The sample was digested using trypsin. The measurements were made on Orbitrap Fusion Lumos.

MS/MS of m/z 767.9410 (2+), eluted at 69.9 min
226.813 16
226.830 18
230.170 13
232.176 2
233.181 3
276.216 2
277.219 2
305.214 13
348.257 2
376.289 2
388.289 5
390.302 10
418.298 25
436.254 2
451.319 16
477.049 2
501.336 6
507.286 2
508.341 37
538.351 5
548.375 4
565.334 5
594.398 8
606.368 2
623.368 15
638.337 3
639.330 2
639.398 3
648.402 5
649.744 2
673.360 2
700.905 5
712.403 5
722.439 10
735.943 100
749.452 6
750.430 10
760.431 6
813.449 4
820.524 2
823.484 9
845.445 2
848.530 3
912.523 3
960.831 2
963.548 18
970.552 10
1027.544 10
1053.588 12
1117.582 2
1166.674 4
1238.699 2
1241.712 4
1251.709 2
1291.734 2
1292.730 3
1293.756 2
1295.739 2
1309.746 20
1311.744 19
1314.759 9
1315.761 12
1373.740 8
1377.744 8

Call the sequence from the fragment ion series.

Precursor neutral mass is 1533.867 Da (m/z 767.9410, charge state 2+).

y series, read from the C-terminus, starting from water plus a proton (19.018):
y1 451.319: +432.301 = K(+304.21)
y2 508.341: +57.022 = G
y3 623.368: +115.027 = D
y4 722.439: +99.071 = V
y5 823.484: +101.045 = T
y6 970.552: +147.068 = F
y7 1117.582: +147.030 = M(+15.99)
Subtracting the last y ion from MH+: 417.29 = L/I with the terminal +304.21

Reading the b ions from the N-terminus, with a proton (1.007) as the start:
b1 418.298: +417.291 = L/I with the terminal +304.21
b2 565.334: +147.036 = M(+15.99)
b3 712.403: +147.069 = F
b4 813.449: +101.046 = T
b5 912.523: +99.074 = V
b6 1027.544: +115.021 = D
Step from the final b ion to the whole peptide (MH+ - H2O): 489.32 = a gap that could be G + K(+304.21)

This spectrum was matched to (tmtpro)-LM(ox)FTVDGK(tmtpro), which has a computed mass of 1533.872 Da. Telling L from I takes more than these masses.

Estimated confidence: very strong
Peak annotations:
* 451.319 = y1
* 508.341 = y2
* 623.368 = y3
* 722.439 = y4
* 823.484 = y5
* 970.552 = y6
* 1117.582 = y7
* 418.298 = b1
* 565.334 = b2
* 712.403 = b3
* 813.449 = b4
* 912.523 = b5
* 1027.544 = b6
* 1053.588 = y7-CH4SO
* 501.336 = b2-CH4SO
* 648.402 = b3-CH4SO
* 749.452 = b4-CH4SO
* 963.548 = b6-CH4SO
* 390.302 = a1
* 735.943 = parent-CH4SO++
* 305.214 = intact tag